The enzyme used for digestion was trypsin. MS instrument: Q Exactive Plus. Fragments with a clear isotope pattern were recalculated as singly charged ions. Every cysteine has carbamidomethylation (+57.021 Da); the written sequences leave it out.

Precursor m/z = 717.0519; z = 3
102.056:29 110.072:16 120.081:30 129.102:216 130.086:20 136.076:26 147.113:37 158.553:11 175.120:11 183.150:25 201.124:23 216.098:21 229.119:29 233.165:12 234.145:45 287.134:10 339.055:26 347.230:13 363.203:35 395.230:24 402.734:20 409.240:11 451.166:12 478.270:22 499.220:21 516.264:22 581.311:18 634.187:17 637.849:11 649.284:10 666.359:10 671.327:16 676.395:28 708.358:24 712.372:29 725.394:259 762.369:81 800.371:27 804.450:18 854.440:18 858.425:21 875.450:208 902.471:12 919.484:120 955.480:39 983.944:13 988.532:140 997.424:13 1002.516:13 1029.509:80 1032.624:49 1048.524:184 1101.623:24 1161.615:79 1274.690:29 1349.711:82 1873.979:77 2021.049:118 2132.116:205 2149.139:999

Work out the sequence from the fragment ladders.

The precursor is at m/z 717.0519, its charge is 3+, and its neutral mass is 2148.134 Da.

y series, reading in from the C-terminus, initial value water plus a proton (19.018):
y1 147.113: +128.095 = K
y2 234.145: +87.032 = S
y3 347.230: +113.085 = L/I
y? 676.395: +329.165 = an unassigned stretch
y? 804.450: +128.055 = Q
y? 919.484: +115.034 = D
y? 1048.524: +129.040 = E
y? 1161.615: +113.091 = L/I
y? 1274.690: +113.075 = L/I
y? 1873.979: +599.289 = an unassigned stretch
y? 2021.049: +147.070 = F
Gap from the last y ion to MH+: 128.09 = K

b ladder, starting at 1.007 for a proton, read from the N-terminus:
b? 649.284: +648.277 = an unassigned stretch
b? 762.369: +113.085 = L/I
b? 875.450: +113.081 = L/I
b? 988.532: +113.082 = L/I
b? 1101.623: +113.091 = L/I

Joining the ladders at b 649.284 and y 1873.979: 373.11 = an unassigned stretch

The steps fix KF<373.11>LLLLEDQ<329.165>LSK, where a mass stands for residues that they leave open. L stands for leucine or isoleucine, which have the same mass.

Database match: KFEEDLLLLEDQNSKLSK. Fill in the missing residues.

EED weighs 373.112, for the gap of 373.11.
NSK weighs 329.170, for the gap of 329.165.
Whole peptide: calculated 2148.131 Da, measured 2148.134.

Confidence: 0.99
Labelled peaks:
ion	m/z
precursor	2149.139
y1-H2O	129.102
b7	875.450
y9	1048.524
b8	988.532
y8	919.484
y17	2021.049
b6	762.369
y10	1161.615
y16	1873.979
y2	234.145
y1	147.113
F immonium	120.081
E immonium	102.056
y11	1274.690
y6	676.395
b9	1101.623
b7-NH3	858.425
y1-NH3	130.086
y7++	402.734
y10++	581.311
y7	804.450
y17-NH3++	1002.516
y3	347.230
y8-NH3	902.471
y11++	637.849
b5	649.284